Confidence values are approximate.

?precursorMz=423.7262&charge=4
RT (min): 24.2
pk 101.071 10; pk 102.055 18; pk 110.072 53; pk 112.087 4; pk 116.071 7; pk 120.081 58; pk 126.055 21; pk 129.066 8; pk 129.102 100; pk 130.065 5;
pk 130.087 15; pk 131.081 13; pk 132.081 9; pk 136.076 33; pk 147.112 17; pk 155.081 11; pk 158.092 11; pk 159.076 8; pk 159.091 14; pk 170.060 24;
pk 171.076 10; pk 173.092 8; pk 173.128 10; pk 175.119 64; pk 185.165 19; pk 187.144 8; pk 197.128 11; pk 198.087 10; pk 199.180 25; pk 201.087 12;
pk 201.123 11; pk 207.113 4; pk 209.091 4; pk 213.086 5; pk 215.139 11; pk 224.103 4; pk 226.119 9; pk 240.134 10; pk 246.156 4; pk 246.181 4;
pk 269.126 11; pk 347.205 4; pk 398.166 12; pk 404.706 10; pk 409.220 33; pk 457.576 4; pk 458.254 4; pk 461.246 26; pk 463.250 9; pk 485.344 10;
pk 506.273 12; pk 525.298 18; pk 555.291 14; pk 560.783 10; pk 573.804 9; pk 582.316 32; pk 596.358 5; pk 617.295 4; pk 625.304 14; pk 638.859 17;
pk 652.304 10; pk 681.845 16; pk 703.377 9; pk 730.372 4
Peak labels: y1 +R = 175.119; y2 +A = 246.156; y3 +Y = 409.220; y5 +QD = 652.304; y6^2 +R = 404.706; y7^2 +L = 461.246; y8^2 +K = 525.298; y9^2 +N = 582.316; y10^2 +L = 638.859; y11^2 +E = 703.377; y1-NH3 = 158.092; y9-NH3^2 = 573.804; b2-H2O = 198.087; b3-H2O = 269.126; b4-H2O = 398.166; a1 = 101.071; imm E = 102.055; imm R-NH3 = 112.087; imm Y = 136.076
Rank 1: QSAELNKLRQDYAR
Match confidence: 0.99
Not ruled out: nothing close
Mods: none
Chemical formula: C71H118N24O24
Calculated monoisotopic mass: 1690.8751 Da
Mass error: +0.4 ppm
Backbone bonds with an ion: 10 of 13
Measured neutral mass: 1690.876 Da
Order not shown by the fragments: Q1-A3, Q10-D11

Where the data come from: Biological source: Homo sapiens. Experimental condition: material: fibroblast cells; treatment: interleukin 1-beta; extract: nuclear protein fraction; method: data-dependent LC-MS/MS, Q Exactive, label-free. Cleaved with trypsin. Method used for fragmentation: HCD.